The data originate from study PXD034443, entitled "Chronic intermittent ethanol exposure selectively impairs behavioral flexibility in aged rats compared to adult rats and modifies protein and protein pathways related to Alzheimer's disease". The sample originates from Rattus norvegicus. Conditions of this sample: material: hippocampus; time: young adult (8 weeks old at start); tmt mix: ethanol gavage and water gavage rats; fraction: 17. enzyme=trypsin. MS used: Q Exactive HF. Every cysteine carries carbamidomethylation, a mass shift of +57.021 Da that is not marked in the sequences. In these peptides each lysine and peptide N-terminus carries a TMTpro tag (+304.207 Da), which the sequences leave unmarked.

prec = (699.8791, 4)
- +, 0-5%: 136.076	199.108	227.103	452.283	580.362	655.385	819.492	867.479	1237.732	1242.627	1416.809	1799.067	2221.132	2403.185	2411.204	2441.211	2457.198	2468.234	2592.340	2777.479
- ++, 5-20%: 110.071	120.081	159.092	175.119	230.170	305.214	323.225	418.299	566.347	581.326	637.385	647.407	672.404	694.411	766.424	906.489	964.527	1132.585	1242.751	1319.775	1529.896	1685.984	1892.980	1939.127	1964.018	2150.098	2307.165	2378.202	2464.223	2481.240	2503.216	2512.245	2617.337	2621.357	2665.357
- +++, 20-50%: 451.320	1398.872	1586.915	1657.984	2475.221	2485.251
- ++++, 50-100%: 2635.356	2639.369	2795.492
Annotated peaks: 175.12 y1 | 1319.78 y9 | 1892.98 y14 | 1964.02 y15 | 2150.10 y16 | 2221.13 y17 | 418.30 b1 | 647.41 b4 | 120.08 imm. F | 136.08 imm. Y | 159.09 imm. W | 305.21 tag ion
Best candidate: LASAWASEAYTPQGFKPVSR plus a sodium ion in place of a proton (+21.982 Da), site not determined (low)
Neutral mass: 2795.487 Da